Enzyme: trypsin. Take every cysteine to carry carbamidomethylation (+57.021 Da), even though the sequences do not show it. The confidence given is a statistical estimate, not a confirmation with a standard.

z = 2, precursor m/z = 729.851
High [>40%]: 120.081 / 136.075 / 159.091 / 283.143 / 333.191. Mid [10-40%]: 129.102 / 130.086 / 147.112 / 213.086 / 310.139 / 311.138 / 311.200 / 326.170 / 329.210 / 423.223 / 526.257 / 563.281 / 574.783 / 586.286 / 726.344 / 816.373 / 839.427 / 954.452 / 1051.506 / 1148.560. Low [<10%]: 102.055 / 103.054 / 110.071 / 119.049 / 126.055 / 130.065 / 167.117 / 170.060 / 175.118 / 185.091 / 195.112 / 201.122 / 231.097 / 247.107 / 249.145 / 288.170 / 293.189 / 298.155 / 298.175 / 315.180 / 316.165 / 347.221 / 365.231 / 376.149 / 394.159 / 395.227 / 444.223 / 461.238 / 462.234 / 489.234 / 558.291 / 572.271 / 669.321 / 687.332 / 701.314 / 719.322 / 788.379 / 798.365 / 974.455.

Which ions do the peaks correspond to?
{"y1 +K": 147.11, "y2 +W": 333.19, "y3 +E": 462.23, "y4 +T": 563.28, "y5 +Y": 726.34, "y6 +I": 839.43, "y7 +D": 954.45, "y8 +P": 1051.51, "y8(2+)": 526.26, "y9 +P": 1148.56, "y9(2+)": 574.78, "b2 +FY": 311.14, "y1-H2O": 129.10, "y1-NH3": 130.09, "y2-H2O": 315.18, "y2-NH3": 316.17, "y3-H2O": 444.22, "a2": 283.14, "int. PP-CO": 167.12, "int. PD-CO": 185.09, "int. PP": 195.11, "int. PD": 213.09, "int. TE": 231.10, "int. PPD": 310.14, "int. PDI": 326.17, "int. YTE-H2O": 376.15, "int. YTE": 394.16, "int. PPDI": 423.22, "int. PDIY": 489.23, "int. PPDIY": 586.29, "int. PPDIYT": 687.33, "int. PDIYTE": 719.32, "immonium E": 102.06, "immonium F": 120.08, "immonium Y": 136.08, "immonium W": 159.09}

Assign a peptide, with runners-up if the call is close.
FYPPDIYTEWK
Chance of being right: 99%

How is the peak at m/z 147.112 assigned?
The ion y1 accounts for m/z 147.112: the last residue (K), charge 1+.

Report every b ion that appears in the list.
b2.

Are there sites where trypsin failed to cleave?
No, none.